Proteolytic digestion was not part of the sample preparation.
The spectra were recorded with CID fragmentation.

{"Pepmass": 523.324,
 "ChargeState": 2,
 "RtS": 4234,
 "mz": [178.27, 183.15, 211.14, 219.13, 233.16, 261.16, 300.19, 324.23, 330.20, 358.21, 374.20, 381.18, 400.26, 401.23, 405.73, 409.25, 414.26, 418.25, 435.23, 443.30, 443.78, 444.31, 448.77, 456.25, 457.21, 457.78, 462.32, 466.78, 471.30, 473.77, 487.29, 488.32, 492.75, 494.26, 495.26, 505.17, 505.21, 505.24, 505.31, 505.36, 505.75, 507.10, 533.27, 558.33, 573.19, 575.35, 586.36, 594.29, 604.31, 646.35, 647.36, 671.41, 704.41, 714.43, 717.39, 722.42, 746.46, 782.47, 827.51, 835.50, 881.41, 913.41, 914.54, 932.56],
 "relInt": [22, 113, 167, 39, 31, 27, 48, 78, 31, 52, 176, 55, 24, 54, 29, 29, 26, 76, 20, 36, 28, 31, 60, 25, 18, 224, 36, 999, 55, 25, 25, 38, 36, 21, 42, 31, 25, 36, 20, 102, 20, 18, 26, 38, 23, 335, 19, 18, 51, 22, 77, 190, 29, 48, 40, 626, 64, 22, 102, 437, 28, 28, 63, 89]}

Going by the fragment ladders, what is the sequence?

The precursor ion (m/z 523.324, charge 2+) has a neutral mass of 1044.633 Da.

The y series is read from the C-terminus and starts from water plus a proton (19.018):
y2 219.13: +200.11 = a gap, perhaps L/I + S, or T + V
y4 488.32: +269.19 = a gap, perhaps L/I + R
y5 575.35: +87.03 = S
y6 722.42: +147.07 = F
y7 835.50: +113.08 = L/I
y8 932.56: +97.06 = P
From the end of the y ladder to the whole peptide (MH+): 113.08 = L/I

From the N-terminus, the b series, with one proton (1.007) as its origin:
b2 211.14: +210.13 = a gap, perhaps L/I + P
b3 324.23: +113.09 = L/I
b4 471.30: +147.07 = F
b5 558.33: +87.03 = S
b6 714.43: +156.10 = R
b7 827.51: +113.08 = L/I
b8 914.54: +87.03 = S
Difference between MH+ less water and the last b ion: 113.09 = L/I

The matched peptide reads LPIFSRLSI and has a calculated mass of 1044.633 Da. Telling L from I takes more than these masses.

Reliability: 99%
Marked peaks: a2 = 183.15, b2 = 211.14, y2 = 219.13, internal IF-CO = 233.16, internal IF = 261.16, b3 = 324.23, internal PIF = 358.21, y7-H2O(2+) = 409.25, b7(2+) = 414.26, y7(2+) = 418.25, a4 = 443.30, b8-H2O(2+) = 448.77, b8(2+) = 457.78, y8(2+) = 466.78, b4 = 471.30, y4 = 488.32, b5 = 558.33, y5 = 575.35, y6-H2O = 704.41, b6 = 714.43, y6 = 722.42, b7 = 827.51, y7 = 835.50, b8 = 914.54, y8 = 932.56